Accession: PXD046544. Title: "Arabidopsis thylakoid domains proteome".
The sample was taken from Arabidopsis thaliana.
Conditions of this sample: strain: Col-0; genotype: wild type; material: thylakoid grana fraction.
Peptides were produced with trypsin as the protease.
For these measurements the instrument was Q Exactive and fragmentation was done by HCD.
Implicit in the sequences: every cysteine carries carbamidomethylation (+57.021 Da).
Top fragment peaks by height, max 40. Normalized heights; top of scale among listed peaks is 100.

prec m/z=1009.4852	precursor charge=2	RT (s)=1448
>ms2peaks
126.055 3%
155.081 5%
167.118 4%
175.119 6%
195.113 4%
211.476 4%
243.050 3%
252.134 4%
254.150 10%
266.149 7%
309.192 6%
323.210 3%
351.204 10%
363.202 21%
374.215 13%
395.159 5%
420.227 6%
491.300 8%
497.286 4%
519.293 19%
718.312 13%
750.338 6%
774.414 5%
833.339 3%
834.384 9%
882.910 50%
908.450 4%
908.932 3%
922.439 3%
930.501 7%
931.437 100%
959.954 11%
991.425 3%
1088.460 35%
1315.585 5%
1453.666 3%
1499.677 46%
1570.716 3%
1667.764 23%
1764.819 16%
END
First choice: VGPPPAPSGGLPGTDNS[Formyl]DQAR, fairly confident, 85%
Molecular formula: C84H132N26O32 | Intensity explained: 90% | Bond coverage: 12 of 20 | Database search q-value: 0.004 | Measured neutral mass: 2016.956 Da
Peaks accounted for:
y19^2	931.437
y18^2	882.910
y15	1499.677
y10	1088.460
y17	1667.764
int. PPPA	363.202
b6	519.293
y18	1764.819
y3	374.215
y6	718.312
y20^2	959.954
b4	351.204
b3	254.150
y17^2	834.384
a6	491.300
b11	930.501
int. PPA	266.149
y15^2	750.338
y1	175.119
y13	1315.585
int. GP	155.081
int. PP	195.113
int. GPP	252.134
int. PP-CO	167.118
y16	1570.716
a4	323.210
y19-H2O^2	922.439
y7	833.339